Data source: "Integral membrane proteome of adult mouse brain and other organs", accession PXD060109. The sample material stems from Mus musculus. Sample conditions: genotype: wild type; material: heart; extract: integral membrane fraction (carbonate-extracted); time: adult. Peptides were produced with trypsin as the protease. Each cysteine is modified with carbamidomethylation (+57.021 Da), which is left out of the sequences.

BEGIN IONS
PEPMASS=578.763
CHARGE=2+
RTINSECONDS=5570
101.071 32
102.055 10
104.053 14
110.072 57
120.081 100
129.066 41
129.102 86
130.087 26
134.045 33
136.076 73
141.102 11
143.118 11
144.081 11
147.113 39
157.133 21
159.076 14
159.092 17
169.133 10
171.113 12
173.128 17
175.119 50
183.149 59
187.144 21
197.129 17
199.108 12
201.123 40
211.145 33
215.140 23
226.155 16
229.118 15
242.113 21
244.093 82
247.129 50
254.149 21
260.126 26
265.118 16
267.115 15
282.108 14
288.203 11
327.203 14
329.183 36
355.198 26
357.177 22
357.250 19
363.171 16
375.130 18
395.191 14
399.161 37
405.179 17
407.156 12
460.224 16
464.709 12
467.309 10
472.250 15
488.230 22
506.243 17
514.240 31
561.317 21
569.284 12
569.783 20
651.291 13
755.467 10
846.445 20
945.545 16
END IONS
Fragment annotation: 244.093: b3, 136.076: imm. Y, 247.129: y2, 129.066: b2, 329.183: a4, 134.045: y1, 101.071: a2, 260.126: internal TGT, 357.177: b4, 488.230: y5-H2O, 242.113: internal TGT-H2O, 506.243: y5, 229.118: y2-H2O, 104.053: imm. M
Possible identities:
#1 GADIMYTGTLD (confidence 0.99)
Mods: none | Explained intensity: 29% | Cleavages seen: 6 of 10 | Protein: ADP/ATP translocase 1 (Slc25a4, P48962) | Protein positions: 246-256 | Organism: Mus musculus | Termini: one end was not made by the enzyme | Residues the ladder does not order: G1-A2, M5-Y6, T7-T9